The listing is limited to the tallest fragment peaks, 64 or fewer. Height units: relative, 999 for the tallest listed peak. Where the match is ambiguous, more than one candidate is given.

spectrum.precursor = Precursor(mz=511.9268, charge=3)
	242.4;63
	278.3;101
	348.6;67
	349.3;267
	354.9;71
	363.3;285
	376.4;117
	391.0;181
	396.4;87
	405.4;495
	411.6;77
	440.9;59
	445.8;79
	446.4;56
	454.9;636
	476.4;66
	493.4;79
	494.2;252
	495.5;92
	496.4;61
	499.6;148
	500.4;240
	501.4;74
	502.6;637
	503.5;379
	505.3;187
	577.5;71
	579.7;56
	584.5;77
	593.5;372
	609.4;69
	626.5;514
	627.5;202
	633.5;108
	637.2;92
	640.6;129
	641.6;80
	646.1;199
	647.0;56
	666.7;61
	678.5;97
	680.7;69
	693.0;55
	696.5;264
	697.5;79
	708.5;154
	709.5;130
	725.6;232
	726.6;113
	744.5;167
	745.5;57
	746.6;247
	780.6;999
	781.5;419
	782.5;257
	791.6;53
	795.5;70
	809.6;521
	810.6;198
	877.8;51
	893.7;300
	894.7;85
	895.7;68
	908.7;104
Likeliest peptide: EGHSATLIVNYSSR (99%)
PTMs: none | Molecular formula: C65H104N20O23 | Monoisotopic mass: 1532.7583 Da | Error: +0.2 ppm | Bond coverage: 7 of 13 | Species: Selaginella moellendorffii | Measured neutral mass: 1532.759 Da
Peaks accounted for:
- b9++, 454.9
- b8, 809.6
- y5, 626.5
- b8++, 405.4
- b11++, 593.5
- y6++, 363.3
- y3, 349.3
- b7, 696.5
- y6, 725.6
- y5 M+1, 627.5
- b8 M+1, 810.6
- y6-NH3, 708.5
- y6 M+1, 726.6
- b9, 908.7
- b12++, 637.2
- b8-H2O++, 396.4
- b7 M+1, 697.5
- b13++, 680.7
- y5-NH3, 609.4
- y8++, 476.4
- b8-H2O, 791.6

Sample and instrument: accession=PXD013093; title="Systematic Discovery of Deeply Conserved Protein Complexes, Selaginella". Organism of origin: Selaginella moellendorffii. Sample details: run type: fraction series; material: green tissue; extract: native protein extract, size exclusion chromatography; fraction: SEC fraction 30. The proteins had been digested by trypsin. Mass spectrometer: Orbitrap Fusion Lumos. Fragment masses are of low resolution, good to about 0.5 m/z.